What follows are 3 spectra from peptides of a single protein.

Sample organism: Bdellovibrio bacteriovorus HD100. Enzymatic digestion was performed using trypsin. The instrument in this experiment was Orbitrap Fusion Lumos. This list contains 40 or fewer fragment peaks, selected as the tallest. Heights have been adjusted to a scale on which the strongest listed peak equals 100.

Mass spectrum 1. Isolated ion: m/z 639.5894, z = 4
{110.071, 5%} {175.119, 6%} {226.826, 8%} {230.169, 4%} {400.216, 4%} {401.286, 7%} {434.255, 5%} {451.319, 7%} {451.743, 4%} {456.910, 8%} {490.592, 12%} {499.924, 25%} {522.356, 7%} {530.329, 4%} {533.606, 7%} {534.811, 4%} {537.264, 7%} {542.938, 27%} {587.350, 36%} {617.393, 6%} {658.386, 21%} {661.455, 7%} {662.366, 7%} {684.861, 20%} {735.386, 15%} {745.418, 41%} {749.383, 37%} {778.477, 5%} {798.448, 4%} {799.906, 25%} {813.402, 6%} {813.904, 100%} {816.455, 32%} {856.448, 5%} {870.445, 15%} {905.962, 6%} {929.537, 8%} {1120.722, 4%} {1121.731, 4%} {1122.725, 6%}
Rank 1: [+304.2071]-EVEHLRGENEELASAGEIIR (high)
Annotated peaks: 110.07 -> imm H; 175.12 -> y1; 400.22 -> b4^2+; 401.29 -> y3; 434.26 -> b1; 456.91 -> b9^3+; 499.92 -> b10^3+; 530.33 -> y4; 534.81 -> b6^2+; 542.94 -> b11^3+; 587.35 -> y5; 658.39 -> y6; 662.37 -> b3; 684.86 -> b9^2+; 745.42 -> y7; 749.38 -> b10^2+; 798.45 -> y8-H2O; 813.90 -> b11^2+; 816.46 -> y8; 870.45 -> b12^2+; 905.96 -> b13^2+; 929.54 -> y9

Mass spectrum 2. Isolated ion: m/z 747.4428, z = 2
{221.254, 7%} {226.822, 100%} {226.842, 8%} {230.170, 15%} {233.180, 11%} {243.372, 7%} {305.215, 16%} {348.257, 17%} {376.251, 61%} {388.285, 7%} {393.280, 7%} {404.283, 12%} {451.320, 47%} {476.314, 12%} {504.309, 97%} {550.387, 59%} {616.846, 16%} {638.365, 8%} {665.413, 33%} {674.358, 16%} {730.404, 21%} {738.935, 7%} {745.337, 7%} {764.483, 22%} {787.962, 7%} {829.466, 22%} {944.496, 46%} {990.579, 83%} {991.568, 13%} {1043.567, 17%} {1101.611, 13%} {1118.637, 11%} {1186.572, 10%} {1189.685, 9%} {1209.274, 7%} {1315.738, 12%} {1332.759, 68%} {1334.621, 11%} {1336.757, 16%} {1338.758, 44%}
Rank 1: [+304.2071]-AQPEVDVK[+304.2071] (high)
Annotated peaks: 305.22 -> whole tag; 348.26 -> a1; 376.25 -> b1; 451.32 -> y1; 476.31 -> a2; 504.31 -> b2; 550.39 -> y2; 665.41 -> y3; 730.40 -> b4; 738.94 -> precursor-NH3^2+; 764.48 -> y4; 829.47 -> b5; 944.50 -> b6; 990.58 -> y6; 1043.57 -> b7; 1101.61 -> y7-NH3; 1118.64 -> y7

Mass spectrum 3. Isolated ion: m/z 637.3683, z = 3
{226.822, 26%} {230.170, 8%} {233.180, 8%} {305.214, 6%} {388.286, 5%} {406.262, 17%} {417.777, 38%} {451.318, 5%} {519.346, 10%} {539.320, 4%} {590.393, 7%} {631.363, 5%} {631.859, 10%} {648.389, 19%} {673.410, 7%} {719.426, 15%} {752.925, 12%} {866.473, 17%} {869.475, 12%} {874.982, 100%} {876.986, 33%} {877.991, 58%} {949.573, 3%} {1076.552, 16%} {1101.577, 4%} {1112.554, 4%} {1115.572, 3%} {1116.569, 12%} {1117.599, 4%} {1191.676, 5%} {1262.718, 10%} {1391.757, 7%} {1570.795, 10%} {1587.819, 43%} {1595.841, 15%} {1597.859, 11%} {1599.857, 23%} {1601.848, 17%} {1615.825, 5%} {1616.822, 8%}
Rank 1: [+304.2071]-TIEANQDQVK[+304.2071]R (high)
Annotated peaks: 305.21 -> whole tag; 406.26 -> b1; 417.78 -> y4^2+; 519.35 -> b2; 539.32 -> y6^2+; 590.39 -> y2-NH3; 631.36 -> precursor-H2O^3+; 631.86 -> y8^2+; 648.39 -> b3; 719.43 -> b4; 752.93 -> y10^2+; 949.57 -> y5; 1076.55 -> b7; 1191.68 -> y7; 1262.72 -> y8; 1391.76 -> y9

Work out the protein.
Uncharacterized protein (Bd0739, Q6MPV1).

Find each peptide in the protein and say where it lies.
AQPEVDVK (225-232), EVEHLRGENEELASAGEIIR (274-293), TIEANQDQVKR (412-422).

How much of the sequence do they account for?
Covered residues: 39/448 (9%).